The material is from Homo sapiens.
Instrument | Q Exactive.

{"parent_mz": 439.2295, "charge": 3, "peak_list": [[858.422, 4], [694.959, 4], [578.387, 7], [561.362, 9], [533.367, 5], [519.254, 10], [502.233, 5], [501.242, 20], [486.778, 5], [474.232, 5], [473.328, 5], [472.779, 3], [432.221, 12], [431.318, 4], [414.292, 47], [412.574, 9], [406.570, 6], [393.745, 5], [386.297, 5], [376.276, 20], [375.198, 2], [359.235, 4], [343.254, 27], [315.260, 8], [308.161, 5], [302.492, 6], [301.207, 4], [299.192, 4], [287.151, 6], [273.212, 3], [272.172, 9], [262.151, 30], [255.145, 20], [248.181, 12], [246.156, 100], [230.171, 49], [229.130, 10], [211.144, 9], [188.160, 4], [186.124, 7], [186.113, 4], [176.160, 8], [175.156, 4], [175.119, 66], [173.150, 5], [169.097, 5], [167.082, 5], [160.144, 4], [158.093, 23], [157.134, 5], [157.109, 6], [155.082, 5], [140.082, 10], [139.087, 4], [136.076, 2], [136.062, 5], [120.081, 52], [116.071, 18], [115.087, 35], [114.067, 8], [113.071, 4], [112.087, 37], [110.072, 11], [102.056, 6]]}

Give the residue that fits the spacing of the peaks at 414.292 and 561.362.
They sit 147.070 apart, and that matches phenylalanine (F) (residue mass 147.068).

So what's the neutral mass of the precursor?
The expression (m/z − 1.00728) × 3 evaluates to 1314.667 Da.

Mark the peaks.
mz,ion
102.056,E immonium
112.087,R-NH3 immonium
120.081,F immonium
157.109,y1-H2O
158.093,y1-NH3
175.119,y1
229.130,y2-NH3
230.171,intact tag
246.156,y2
315.260,a1
343.254,b1
359.235,b4 2+
375.198,y3
386.297,a2
393.745,b5-H3PO4 2+
406.570,p-H3PO4 3+
414.292,b2
432.221,y4
486.778,b7-H3PO4 2+
501.242,y5-H3PO4
533.367,a3
561.362,b3

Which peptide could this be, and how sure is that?
[TMT6plex]-LAFRS[Phospho]GEAR [0.99]